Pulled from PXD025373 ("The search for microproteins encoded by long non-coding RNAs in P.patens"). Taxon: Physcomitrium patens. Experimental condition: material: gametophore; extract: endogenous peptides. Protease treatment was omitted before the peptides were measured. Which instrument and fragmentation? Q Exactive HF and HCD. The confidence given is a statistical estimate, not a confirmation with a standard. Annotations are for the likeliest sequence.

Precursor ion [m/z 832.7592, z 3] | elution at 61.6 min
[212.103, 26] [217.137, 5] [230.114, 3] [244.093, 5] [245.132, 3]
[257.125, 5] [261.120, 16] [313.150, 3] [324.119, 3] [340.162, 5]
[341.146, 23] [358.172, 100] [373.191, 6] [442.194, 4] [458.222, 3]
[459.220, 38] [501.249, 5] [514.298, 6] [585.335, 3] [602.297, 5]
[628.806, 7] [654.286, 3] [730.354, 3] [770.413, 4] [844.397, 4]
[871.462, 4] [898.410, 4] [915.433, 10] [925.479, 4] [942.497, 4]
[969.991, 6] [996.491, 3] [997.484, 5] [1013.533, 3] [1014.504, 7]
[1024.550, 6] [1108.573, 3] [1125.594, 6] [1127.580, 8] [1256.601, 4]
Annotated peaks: 212.103 (internal PN), 217.137 (a2), 230.114 (internal QT), 244.093 (y2-NH3), 245.132 (b2), 257.125 (internal QQ), 261.120 (y2), 313.150 (internal TPN), 340.162 (y3-H2O), 341.146 (y3-NH3), 358.172 (y3), 373.191 (b3), 442.194 (y4-NH3), 459.220 (y4), 501.249 (b4), 602.297 (b5), 730.354 (b6), 844.397 (b7), 871.462 (y8), 898.410 (b8-NH3), 915.433 (b8), 925.479 (y9-NH3), 942.497 (y9), 969.991 (b19++), 996.491 (b9-H2O), 997.484 (b9-NH3), 1013.533 (y10), 1014.504 (b9), 1127.580 (y11), 1256.601 (b12)
Hits:
#1 MLQQTQNAVGNALNAAKNAVTPNQ | very strong, 99%
Chemical formula: C103H174N34O36S
Calculated monoisotopic mass: 2495.2551 Da
Intensity explained: 88%
Backbone bonds with an ion: 17 of 23
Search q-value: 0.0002
From protein: Uncharacterized protein (LOC112290713, A9S6V7)
Taxon: Physcomitrium patens
Precursor neutral mass: 2495.256 Da
Stretches of unproven order: M1-L2, G10-A12, K17-A19, N23-Q24